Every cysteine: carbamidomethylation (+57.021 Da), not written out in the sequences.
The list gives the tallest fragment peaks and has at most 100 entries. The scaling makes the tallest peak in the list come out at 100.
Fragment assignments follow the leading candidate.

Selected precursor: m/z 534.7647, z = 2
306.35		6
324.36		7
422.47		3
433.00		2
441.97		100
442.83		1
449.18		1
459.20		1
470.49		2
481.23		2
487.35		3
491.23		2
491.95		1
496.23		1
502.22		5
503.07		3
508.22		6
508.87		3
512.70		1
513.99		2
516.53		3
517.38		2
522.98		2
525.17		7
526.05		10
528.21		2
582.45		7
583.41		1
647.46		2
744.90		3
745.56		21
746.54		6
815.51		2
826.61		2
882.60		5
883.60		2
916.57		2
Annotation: 422.47 -> y4 | 582.45 -> y5 | 745.56 -> y6 | 882.60 -> y7 | 441.97 -> y7^2+ | 324.36 -> b3 | 487.35 -> b4 | 647.46 -> b5 | 815.51 -> b7 | 916.57 -> b8 | 306.35 -> b3-18 | 526.05 -> prec-18^2+ | 583.41 -> y5 isotope | 746.54 -> y6 isotope | 883.60 -> y7 isotope
Peptide: SVHYCPATK(+6.02)
How sure: 99%
Mods: a heavy SILAC label on K9; Molecular formula: C40[13C]6H71N13O14S; Error: -1.6 ppm; Share of listed intensity explained: 76%; Cleavages seen: 6 of 8; Species: Homo sapiens; Observed mass: 1067.515 Da

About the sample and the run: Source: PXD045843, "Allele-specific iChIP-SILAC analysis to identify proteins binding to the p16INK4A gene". Sample: Homo sapiens. Insertional ChIP (iChIP) was used to identify proteins binding to the p16INK4A gene in the human colon cancer cell line HCT116. A LexA-binding element was knocked into the p16INK4A promoter, a 3xFLAG-tagged LexA DNA-binding domain was expressed, and heavy and light SILAC-labelled cells were mixed, immunoprecipitated with anti-FLAG and analysed by LC-MS/MS. Conditions of this sample: strain: HCT116; material: cells; treatment: anti-FLAG immunoprecipitation (iChIP of p16INK4A locus). Digestion enzyme: trypsin. Spectra were recorded on LTQ Orbitrap Velos using CID fragmentation. Expect fragment mass errors of up to 0.5 m/z.